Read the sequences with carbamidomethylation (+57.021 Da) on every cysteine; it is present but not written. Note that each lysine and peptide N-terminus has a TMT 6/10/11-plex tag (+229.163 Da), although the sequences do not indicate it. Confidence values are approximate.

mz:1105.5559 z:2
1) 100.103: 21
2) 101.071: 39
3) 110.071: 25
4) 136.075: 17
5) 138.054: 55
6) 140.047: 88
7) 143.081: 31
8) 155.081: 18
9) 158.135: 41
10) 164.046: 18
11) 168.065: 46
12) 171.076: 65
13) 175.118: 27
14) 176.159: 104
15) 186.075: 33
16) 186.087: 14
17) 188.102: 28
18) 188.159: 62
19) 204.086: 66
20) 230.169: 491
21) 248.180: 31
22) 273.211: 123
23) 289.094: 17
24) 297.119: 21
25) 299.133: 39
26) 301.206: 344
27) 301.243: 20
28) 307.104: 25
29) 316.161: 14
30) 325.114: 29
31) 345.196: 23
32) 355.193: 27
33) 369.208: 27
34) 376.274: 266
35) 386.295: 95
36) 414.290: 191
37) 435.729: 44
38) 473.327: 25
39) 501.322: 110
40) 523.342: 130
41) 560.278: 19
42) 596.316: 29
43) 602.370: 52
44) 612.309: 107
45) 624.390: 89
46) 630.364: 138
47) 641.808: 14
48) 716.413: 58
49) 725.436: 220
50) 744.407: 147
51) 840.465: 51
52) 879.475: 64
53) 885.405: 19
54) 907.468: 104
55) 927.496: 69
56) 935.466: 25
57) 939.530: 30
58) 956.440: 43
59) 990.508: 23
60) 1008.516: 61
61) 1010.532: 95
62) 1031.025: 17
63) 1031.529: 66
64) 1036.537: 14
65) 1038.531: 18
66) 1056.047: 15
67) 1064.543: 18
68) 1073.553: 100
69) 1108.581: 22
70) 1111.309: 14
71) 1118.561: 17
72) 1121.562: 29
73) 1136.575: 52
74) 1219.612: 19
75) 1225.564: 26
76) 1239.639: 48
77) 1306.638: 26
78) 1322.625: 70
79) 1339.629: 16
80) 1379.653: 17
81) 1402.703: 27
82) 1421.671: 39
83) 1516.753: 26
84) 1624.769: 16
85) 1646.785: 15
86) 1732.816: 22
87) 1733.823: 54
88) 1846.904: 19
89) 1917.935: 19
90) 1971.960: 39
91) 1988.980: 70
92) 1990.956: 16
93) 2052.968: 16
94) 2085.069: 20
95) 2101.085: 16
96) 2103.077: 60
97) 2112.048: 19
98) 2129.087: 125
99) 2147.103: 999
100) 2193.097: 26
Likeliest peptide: AISENYTQM[Oxidation]SDTTFK (almost certain)
Modified residues: oxidation on M9 | Formula: C90[13C]8H154N20[15N]2O33S | Calculated mass: 2209.0978 Da | Error: -0.3 ppm | Intensity explained: 52% | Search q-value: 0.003 | Precursor neutral mass: 2209.097 Da | Order taken from the database: none
Peak annotations: Imm-Q at 101.07 | Imm-Y at 136.08 | tag ion at 230.17 | a1 at 273.21 | b1 at 301.21 | y1 at 376.27 | a2 at 386.30 | b2 at 414.29 | a3 at 473.33 | b3 at 501.32 | y2 at 523.34 | a4 at 602.37 | y3 at 624.39 | b4 at 630.36 | a5 at 716.41 | y4 at 725.44 | b5 at 744.41 | y5 at 840.47 | a6 at 879.48 | b6 at 907.47 | y6 at 927.50 | b7-H2O at 990.51 | b7 at 1008.52 | y7-CH4SO at 1010.53 | precursor-CH4SO++ at 1073.55 | a8 at 1108.58 | b8-H2O at 1118.56 | b8 at 1136.58 | b9-CH4SO at 1219.61 | y9-CH4SO at 1239.64 | b10-CH4SO at 1306.64 | y10-CH4SO at 1402.70 | b11-CH4SO at 1421.67 | y11-CH4SO at 1516.75 | y13-CH4SO at 1732.82

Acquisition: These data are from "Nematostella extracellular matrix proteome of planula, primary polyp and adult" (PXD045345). The specimen is from Nematostella vectensis. The sample: material: decellularized mesoglea (extracellular matrix). Digestion enzyme: trypsin. Instrument for these spectra: Q Exactive.